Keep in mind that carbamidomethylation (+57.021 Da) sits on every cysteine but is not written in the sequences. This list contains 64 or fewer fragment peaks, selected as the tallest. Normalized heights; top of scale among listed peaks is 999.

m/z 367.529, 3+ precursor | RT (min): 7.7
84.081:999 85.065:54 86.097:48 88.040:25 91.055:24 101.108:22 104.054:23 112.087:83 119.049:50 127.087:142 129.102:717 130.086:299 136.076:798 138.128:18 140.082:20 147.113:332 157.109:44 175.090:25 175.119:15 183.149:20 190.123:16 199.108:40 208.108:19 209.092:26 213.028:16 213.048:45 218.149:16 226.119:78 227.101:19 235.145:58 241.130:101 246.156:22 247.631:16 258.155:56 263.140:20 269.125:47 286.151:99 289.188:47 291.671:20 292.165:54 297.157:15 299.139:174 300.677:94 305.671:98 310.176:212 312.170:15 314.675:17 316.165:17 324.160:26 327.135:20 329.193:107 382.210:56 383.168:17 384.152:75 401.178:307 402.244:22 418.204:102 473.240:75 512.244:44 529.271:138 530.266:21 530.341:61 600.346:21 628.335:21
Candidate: REDKVYYK
Probability: 0.99
Modified residues: none | Calculated monoisotopic mass: 1099.5662 Da | Backbone bonds with an ion: 6 of 7 | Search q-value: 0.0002 | Order not fixed by the main ion series: R1-E2
Peaks accounted for: 84.081 = imm(K-NH3) | 136.076 = imm(Y) | 129.102 = y1-H2O | 147.113 = y1 | 401.178 = b3 | 130.086 = y1-NH3 | 310.176 = y2 | 299.139 = internal-YY-CO | 529.271 = b4 | 286.151 = b2 | 305.671 = b5-H2O++ | 112.087 = imm(R-NH3) | 384.152 = b3-NH3 | 473.240 = y3 | 235.145 = internal-VY-CO | 258.155 = a2 | 292.165 = y2-H2O | 269.125 = b2-NH3 | 512.244 = b4-NH3 | 88.040 = imm(D) | 101.108 = imm(K) | 628.335 = b5 | 600.346 = a5 | 327.135 = internal-YY | 263.140 = internal-VY | 383.168 = b3-H2O | 314.675 = b5++

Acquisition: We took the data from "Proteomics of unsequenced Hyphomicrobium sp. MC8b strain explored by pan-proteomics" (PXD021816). Material from Hyphomicrobium sp. MC8b was analysed. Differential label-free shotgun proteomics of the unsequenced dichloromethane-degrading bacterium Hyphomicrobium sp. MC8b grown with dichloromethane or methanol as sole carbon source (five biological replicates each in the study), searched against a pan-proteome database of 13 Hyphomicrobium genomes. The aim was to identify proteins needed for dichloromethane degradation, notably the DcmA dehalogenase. The sample: strain: MC8b; material: cells; medium: mineral minimal medium; time: exponential phase; genome: PRJEB40967. The sample was digested using trypsin. The measurements were made on Q Exactive HF.